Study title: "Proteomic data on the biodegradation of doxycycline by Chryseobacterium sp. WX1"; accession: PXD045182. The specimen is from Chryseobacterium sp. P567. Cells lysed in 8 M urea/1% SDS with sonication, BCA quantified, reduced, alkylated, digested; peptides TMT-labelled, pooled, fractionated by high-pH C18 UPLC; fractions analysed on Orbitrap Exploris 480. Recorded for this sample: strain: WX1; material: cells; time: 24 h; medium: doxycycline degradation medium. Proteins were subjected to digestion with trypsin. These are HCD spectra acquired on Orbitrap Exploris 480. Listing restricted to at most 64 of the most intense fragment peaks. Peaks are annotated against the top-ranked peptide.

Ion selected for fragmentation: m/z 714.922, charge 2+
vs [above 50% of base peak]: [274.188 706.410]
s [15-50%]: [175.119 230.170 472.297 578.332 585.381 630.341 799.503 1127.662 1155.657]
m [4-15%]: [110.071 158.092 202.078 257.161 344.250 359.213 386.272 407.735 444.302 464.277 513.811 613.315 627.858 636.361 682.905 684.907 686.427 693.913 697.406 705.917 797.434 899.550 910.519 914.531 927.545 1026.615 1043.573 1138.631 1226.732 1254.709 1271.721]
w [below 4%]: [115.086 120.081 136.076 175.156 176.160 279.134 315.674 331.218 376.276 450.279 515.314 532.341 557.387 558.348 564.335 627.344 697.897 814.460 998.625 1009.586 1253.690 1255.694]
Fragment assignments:
158.092  y1-NH3
175.119  y1
230.170  whole tag
257.161  y2-NH3
274.188  y2
386.272  b1
407.735  b5++
464.277  b6++
513.811  b7++
515.314  b2
578.332  b8++
613.315  b3-NH3
630.341  b3
686.427  y6
705.917  precursor-H2O++
706.410  precursor-NH3++
797.434  b5-NH3
799.503  y7
814.460  b5
899.550  a6
910.519  b6-NH3
914.531  y8
927.545  b6
998.625  a7
1009.586  b7-NH3
1026.615  b7
1043.573  y9
1127.662  a8
1138.631  b8-NH3
1155.657  b8
Peptide candidates: {"(tmt)-REDLALVEVR": 0.99}
Chemical formula: C59[13C]4H110N17[15N]O19; Monoisotopic mass: 1427.8299 Da; Cleavages seen: 9 of 9; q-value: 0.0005; Precursor neutral mass: 1427.829 Da